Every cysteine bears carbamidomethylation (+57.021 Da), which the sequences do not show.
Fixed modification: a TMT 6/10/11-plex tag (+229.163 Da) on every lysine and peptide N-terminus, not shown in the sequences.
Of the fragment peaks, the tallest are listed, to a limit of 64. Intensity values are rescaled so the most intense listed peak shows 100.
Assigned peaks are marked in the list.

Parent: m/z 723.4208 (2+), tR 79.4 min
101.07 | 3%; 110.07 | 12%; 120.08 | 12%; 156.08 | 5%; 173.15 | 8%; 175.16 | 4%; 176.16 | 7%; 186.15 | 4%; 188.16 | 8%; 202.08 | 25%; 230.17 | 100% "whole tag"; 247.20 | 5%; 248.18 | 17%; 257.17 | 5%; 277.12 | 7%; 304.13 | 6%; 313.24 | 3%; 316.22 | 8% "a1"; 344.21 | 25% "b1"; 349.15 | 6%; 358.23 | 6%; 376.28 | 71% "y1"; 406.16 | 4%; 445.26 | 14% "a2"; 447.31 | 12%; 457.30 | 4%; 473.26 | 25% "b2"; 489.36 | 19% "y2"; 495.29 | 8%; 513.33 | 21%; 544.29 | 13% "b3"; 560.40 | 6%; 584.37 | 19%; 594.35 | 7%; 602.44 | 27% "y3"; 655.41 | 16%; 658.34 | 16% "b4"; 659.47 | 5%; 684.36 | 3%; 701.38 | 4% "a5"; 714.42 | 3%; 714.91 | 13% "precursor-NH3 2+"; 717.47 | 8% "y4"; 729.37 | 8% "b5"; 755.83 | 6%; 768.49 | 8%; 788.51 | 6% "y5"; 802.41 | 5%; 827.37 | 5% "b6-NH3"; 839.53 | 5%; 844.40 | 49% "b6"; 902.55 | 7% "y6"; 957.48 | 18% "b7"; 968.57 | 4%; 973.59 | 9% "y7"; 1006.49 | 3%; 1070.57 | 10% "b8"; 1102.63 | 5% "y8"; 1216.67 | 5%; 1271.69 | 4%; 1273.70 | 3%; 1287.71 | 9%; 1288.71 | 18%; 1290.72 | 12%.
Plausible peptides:
1. NEANADILK (prob. 99%)
Molecular formula: C57[13C]8H110N14[15N]2O20 | Calculated monoisotopic mass: 1444.8291 Da | Mass error: -1.4 ppm | Matched intensity: 58% | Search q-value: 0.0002 | Protein: RELT-like protein 1 (Rell1, Q8K2J7) | Species: Mus musculus | Observed mass: 1444.827 Da | Order not fixed by the main ion series: none

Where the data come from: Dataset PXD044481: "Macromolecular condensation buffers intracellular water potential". Organism(s): Mus musculus. Protease used: trypsin. MS instrument: Q Exactive | fragmentation: HCD.